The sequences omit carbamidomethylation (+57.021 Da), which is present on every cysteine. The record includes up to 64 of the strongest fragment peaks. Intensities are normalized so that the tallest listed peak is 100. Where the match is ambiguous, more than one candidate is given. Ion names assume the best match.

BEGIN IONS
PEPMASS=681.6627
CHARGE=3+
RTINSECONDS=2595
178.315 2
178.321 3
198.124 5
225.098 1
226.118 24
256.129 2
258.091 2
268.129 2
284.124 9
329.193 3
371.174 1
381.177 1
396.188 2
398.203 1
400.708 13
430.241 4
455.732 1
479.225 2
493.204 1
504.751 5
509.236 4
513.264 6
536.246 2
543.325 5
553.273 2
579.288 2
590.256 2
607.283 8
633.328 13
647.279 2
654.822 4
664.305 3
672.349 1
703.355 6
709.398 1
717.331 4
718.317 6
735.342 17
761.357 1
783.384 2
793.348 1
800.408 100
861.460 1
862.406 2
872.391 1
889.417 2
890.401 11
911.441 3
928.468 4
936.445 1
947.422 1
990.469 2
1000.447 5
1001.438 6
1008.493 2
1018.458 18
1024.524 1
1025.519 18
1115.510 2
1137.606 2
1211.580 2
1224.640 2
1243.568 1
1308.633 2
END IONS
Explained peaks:
329.193	y3
430.241	y4
543.325	y5
703.355	y6
800.408	y7
400.708	y7^2+
928.468	y8
1025.519	y9
513.264	y9^2+
1211.580	y11
1308.633	y12
654.822	y12^2+
226.118	b3
396.188	b5
607.283	b7
664.305	b8
735.342	b9
889.417	b11
1018.458	b12
1115.510	b13
1243.568	b14
783.384	y7-NH3
911.441	y8-NH3
455.732	y8-H2O^2+
1008.493	y9-NH3
504.751	y9-NH3^2+
590.256	b7-NH3
647.279	b8-NH3
717.331	b9-H2O
718.317	b9-NH3
872.391	b11-NH3
1000.447	b12-H2O
1001.438	b12-NH3
198.124	a3
579.288	a7
990.469	a12
256.129	internal TGP
258.091	internal PC
268.129	internal GPP[Oxidation]
284.124	internal PGE
371.174	internal PCL
381.177	internal PGEP
479.225	internal PP[Oxidation]GPN
509.236	internal PGEPQ
536.246	internal PP[Oxidation]GPNG
Candidate sequences: {"AGPP[Oxidation]GPNGAPGEPQPCLTGPR": "favoured, 75%"}
Neutral mass: 2041.966 Da

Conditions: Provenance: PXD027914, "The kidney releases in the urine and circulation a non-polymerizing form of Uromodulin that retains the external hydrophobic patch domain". The sample material stems from Homo sapiens. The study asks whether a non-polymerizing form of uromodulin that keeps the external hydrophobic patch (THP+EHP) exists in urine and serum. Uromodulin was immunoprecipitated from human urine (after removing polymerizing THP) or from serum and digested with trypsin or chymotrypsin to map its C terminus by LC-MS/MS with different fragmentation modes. Conditions of this sample: method: Orbitrap Fusion Lumos, trypsin digest, EThcD. Protease for the digest: trypsin. Precursor fragmentation: HCD.